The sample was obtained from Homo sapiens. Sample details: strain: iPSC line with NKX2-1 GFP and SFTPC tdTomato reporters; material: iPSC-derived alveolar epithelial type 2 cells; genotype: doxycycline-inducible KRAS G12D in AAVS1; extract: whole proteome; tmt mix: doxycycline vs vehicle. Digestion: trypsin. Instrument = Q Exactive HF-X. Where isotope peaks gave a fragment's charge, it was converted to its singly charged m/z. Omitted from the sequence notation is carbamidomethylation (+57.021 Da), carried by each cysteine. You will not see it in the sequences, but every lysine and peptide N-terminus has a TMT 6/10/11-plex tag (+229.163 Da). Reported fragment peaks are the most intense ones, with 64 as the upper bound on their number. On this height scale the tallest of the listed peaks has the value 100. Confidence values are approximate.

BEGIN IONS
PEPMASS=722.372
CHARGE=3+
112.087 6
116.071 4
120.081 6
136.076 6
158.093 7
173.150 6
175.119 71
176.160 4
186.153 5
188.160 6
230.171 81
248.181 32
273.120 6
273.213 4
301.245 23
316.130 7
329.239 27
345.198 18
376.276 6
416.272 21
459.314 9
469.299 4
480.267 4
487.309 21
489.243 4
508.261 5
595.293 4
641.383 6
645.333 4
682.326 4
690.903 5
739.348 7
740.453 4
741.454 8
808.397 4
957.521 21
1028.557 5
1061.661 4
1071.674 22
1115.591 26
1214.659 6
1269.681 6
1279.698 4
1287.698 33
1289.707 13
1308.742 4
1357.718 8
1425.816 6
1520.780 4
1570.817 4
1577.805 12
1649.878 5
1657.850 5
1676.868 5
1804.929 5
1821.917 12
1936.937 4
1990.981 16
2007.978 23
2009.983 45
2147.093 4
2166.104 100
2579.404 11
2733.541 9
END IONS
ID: DYSSGFGGKYGVQADR - high
Modified residues: only the fixed ones
Molecular formula: C90[13C]8H147N23[15N]2O30
Bond coverage: 12 of 15
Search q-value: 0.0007
From protein: Src substrate cortactin (CTTN, Q14247)
Residues: 153-168
Taxon: Homo sapiens
Measured neutral mass: 2164.094 Da
Residues the ladder does not order: G7-K9, A14-D15
Fragment annotation:
y1: 175.119
y4: 489.243
y6: 645.333
y7: 808.397
y10: 1279.698
y13: 1570.817
y14: 1657.850
b1: 345.198
b2: 508.261
b3: 595.293
b4: 682.326
b5: 739.348
b9: 1357.718
b10: 1520.780
b11: 1577.805
b12: 1676.868
b13: 1804.929
b15: 1990.981
y1-17: 158.093
y2-17: 273.120
a2: 480.267
imm. R-17: 112.087
imm. F: 120.081
imm. Y: 136.076
intact tag: 230.171